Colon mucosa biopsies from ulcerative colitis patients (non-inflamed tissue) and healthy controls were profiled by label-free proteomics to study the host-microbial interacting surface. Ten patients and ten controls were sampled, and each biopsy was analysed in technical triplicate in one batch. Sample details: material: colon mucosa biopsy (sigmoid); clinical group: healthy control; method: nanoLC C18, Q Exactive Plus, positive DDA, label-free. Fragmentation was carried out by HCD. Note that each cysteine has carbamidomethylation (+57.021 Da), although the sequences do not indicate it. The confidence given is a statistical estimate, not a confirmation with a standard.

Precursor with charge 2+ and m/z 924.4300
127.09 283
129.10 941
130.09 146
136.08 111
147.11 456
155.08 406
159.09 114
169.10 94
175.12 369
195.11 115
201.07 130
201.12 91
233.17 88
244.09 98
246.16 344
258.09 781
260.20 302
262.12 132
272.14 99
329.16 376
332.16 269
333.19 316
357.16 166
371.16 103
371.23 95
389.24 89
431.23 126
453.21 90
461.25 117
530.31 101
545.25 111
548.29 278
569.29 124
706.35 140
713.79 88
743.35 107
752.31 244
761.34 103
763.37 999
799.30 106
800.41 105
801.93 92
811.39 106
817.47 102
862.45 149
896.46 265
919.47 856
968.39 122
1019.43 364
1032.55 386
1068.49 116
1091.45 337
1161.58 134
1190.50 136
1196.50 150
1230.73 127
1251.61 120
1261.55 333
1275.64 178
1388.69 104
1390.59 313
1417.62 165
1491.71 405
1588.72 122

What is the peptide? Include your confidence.
PCVSENELGVGGTSQWK, probability 0.90

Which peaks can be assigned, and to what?
129.10: y(1)-H2O+
130.09: y(1)-NH3+
147.11: y(1)+
159.09: imm(W)
244.09: internal-EN
258.09: b(2)+
329.16: a(3)+
333.19: y(2)+
357.16: b(3)+
461.25: y(3)+
548.29: y(4)+
706.35: y(6)+
763.37: y(7)+
799.30: b(7)-NH3+
862.45: y(8)+
919.47: y(9)+
1032.55: y(10)+
1068.49: b(10)-NH3+
1161.58: y(11)+
1275.64: y(12)+
1491.71: y(14)+

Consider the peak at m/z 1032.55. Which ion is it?
The peak at m/z 1032.55 is assigned to y(10)+, which represents the last 10 residues (LGVGGTSQWK), charge 1+.

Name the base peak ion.
m/z 763.37 corresponds to y(7)+, i.e. the last 7 residues (GGTSQWK), charge 1+.

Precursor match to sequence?
Compared with the calculated m/z (924.4333), the error amounts to -3.5 ppm.